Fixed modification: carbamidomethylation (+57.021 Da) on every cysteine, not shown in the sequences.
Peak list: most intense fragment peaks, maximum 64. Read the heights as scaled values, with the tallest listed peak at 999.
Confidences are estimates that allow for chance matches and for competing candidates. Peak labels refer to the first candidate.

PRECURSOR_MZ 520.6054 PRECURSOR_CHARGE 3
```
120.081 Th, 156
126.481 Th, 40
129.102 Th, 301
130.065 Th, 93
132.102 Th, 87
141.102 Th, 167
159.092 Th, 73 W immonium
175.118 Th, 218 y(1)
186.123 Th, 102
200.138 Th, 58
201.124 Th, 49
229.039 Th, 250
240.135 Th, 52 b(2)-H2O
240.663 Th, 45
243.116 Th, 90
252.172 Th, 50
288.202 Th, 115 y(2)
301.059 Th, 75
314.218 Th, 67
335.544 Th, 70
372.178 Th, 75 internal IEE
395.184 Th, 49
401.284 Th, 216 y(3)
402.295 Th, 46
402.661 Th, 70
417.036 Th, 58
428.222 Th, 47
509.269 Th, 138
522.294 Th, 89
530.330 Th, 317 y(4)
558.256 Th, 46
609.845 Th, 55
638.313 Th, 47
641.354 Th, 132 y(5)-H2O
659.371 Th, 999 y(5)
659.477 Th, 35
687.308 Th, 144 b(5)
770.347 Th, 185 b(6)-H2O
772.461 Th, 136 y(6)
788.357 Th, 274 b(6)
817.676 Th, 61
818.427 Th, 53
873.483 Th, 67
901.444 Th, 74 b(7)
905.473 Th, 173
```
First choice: KEQWDTIEELIR
Estimated probability: 99%
Calculated mass: 1558.7991 Da
Precursor error: -3.0 ppm
Share of listed intensity explained: 52%
Bond coverage: 7 of 11
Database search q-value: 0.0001
Organism: Homo sapiens
Observed mass: 1558.794 Da
Residues the ladder does not order: K1-D5

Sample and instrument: This one is from Homo sapiens. Recorded for this sample: material: frontal cortex; clinical group: Alzheimer's disease. Digestion protease: Lys-N. The peptide ions were fragmented by HCD; the mass spectrometer was Orbitrap Eclipse.